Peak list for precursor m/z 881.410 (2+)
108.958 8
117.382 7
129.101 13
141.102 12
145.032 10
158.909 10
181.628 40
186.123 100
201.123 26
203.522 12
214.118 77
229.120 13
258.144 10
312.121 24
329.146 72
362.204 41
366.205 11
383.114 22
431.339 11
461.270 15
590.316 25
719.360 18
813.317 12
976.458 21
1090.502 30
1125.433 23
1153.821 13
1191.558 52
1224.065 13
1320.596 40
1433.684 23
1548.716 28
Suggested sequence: NVDIETNEQEEVSQK [0.99]
Modifications: none | Formula: C71H116N20O32 | Matched intensity: 75% | Bonds covered: 10 of 14 | Measured neutral mass: 1760.805 Da | Peptide ends: one end was not made by the enzyme
Ion assignments: {"129.101": "y1-H2O", "186.123": "a2", "201.123": "int. DI-CO", "214.118": "b2", "229.120": "int. DI", "258.144": "y2-NH3", "312.121": "b3-NH3", "329.146": "b3", "362.204": "y3", "461.270": "y4", "590.316": "y5", "719.360": "y6", "976.458": "y8", "1090.502": "y9", "1191.558": "y10", "1320.596": "y11", "1433.684": "y12", "1548.716": "y13"}

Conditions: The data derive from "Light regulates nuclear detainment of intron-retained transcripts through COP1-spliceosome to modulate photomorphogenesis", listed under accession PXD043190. Source organism: Arabidopsis thaliana. Sample conditions: genotype: DCS2 overexpression (YFP tag); treatment: immunoprecipitation bait DCS2 (YFP tag). The enzyme used for digestion was trypsin. Mass spectrometer: Orbitrap Fusion. Fragmentation method: HCD.